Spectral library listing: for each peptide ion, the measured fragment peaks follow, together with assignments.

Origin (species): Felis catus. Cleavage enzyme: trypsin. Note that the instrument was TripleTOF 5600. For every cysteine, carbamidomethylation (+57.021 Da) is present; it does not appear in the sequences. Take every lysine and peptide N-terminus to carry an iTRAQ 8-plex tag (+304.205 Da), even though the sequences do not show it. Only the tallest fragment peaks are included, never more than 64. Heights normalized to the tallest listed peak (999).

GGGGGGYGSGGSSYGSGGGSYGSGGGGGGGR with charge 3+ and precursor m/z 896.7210
136.076 840 Imm-Y
145.062 106 GS internal
184.071 110 GSG-H2O internal
202.081 88 GSG internal
223.110 144
259.102 119 GSGG internal
362.232 196 b1
419.257 99 b2
460.227 157 y6
517.241 188 y7
517.258 95
533.302 91 b4
574.263 599 y8
590.297 111
590.319 169 b5
647.320 266
647.344 577 b6
661.297 411 y9
718.322 999 y10
718.340 270
782.388 222
782.424 168
810.369 191
810.394 494
810.405 89 b7
810.420 111
810.435 111
811.415 170
867.386 122
867.427 294 b8
867.435 91
881.353 104
881.371 197 y11
881.403 462
936.451 119 b9-H2O
954.456 239 b9
968.394 125
968.428 237 y12
993.471 125 b10-H2O
1011.476 91 b10
1025.429 242 y13
1068.495 206 b11
1068.531 97
1082.433 168
1082.476 215 y14
1137.536 93 b12-H2O
1139.454 340
1139.480 188 y15
1139.517 183
1140.500 148
1155.534 115 b12
1224.539 136
1224.567 165 b13-H2O
1224.591 176
1226.479 107
1226.537 110 y16
1227.516 97
1242.576 91 b13
1265.516 127 y17-H2O
1283.483 316
1283.520 445 y17
1283.555 388
1283.587 117
1446.605 121 y18
Assignment confidence: almost certain

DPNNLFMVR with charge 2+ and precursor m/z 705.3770
139.087 22
143.105 79
145.108 43
147.110 30
149.117 23
158.091 24 y1-NH3
175.119 138 y1
201.183 94
203.184 44
205.188 38
219.194 51
221.194 30
223.200 25
257.163 26 y2-NH3
305.212 46 intact tag
322.233 35
326.145 55 PNN internal
369.224 23
386.137 30
388.204 22 y3-NH3
404.284 22
405.228 25 y3
419.235 24
420.103 33
420.236 637 b1
421.257 25
439.221 28
451.315 46
482.296 36
482.312 48
552.307 34 y4
552.375 28
586.302 28 PNNLF internal
648.382 23
665.393 22 y5
665.453 27
745.359 25
745.382 32 b4
750.449 25
762.388 23 y6-NH3
764.516 39
793.350 35
793.382 35
858.452 36 b5
877.612 24
893.454 24 y7
928.382 31
973.502 64 y8-NH3
974.471 21
990.441 29
990.477 69
990.517 999 y8
991.488 245
991.549 139
991.566 50
1105.461 25
1105.506 132
1105.552 143
1105.581 80
1106.485 29
1136.580 25 b7
1191.568 26
1264.655 25
1409.746 706 precursor
Assignment confidence: almost certain

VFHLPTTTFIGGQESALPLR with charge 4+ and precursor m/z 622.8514
101.072 43 Imm-Q
110.071 241 Imm-H
129.066 43
158.094 56 y1-NH3
171.113 107 IG internal
175.119 308 y1
181.097 43 PT-H2O internal
183.149 140 LP-CO internal
186.088 87 GQ internal
199.108 121 PT internal
201.183 48
211.144 124 LP internal
219.195 45
228.169 52
241.082 110
243.110 71 GGQ internal
264.135 90
270.110 53
271.177 61 y2-NH3
282.146 95
288.205 44 y2
305.210 86
327.133 46
339.171 94
365.183 198
368.230 371 y3-NH3
376.282 72 a1
383.190 145
385.257 644 y3
404.279 462 b1
498.345 250 y4
523.351 98 a2
551.348 548 b2
552.335 80
569.381 300 y5
656.409 743 y6
660.392 101
660.418 222 a3
665.880 82 b9-H2O++
688.406 792
688.408 252 b3
689.393 83
767.433 54 y7-H2O
767.454 49
773.465 45
773.499 133 a4
785.438 214
785.461 261 y7
801.492 999 b4
898.542 43 b5
981.580 61 b6-H2O
999.591 84 b6
1010.538 47 y10-NH3
1027.528 107
1027.570 161 y10
1028.551 52
1064.617 51
1082.634 77 b7-H2O
1139.648 123
1157.652 45 b19++
1165.671 353
1183.682 374 b8-H2O
1201.675 63 b8
1331.732 53
Assignment confidence: almost certain

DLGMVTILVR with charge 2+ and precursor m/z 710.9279
136.075 64
141.096 37
143.105 61
145.103 69
147.104 35
149.116 40
157.100 49
158.086 35
160.087 53
175.117 162 y1
201.184 114
203.180 49
205.189 56
215.141 32
219.190 39
223.196 45
232.135 42
259.091 33
298.157 34
305.209 53 intact tag
362.236 39
418.297 86
420.234 283 b1
451.313 85
505.323 44 a2
509.289 37
533.320 47 b2
590.358 37
601.397 37 y5
682.384 41
693.380 35
700.482 39
721.381 63 b4
721.412 37
775.464 42
820.450 37 b5
831.531 44
888.537 103 y8
889.478 44
889.524 39
903.516 35
912.593 60
921.489 44 b6
921.514 35
1001.612 238 y9
1001.647 133
1001.689 49
1034.557 34
1116.622 261
1116.664 341
1116.692 161
1116.723 49
1199.663 65
1200.618 32
1202.661 72
1272.748 67
1272.788 61
1274.727 51
1274.786 72
1276.709 56
1276.769 93
1278.726 42
1279.751 37
1420.848 999 precursor
Assignment confidence: almost certain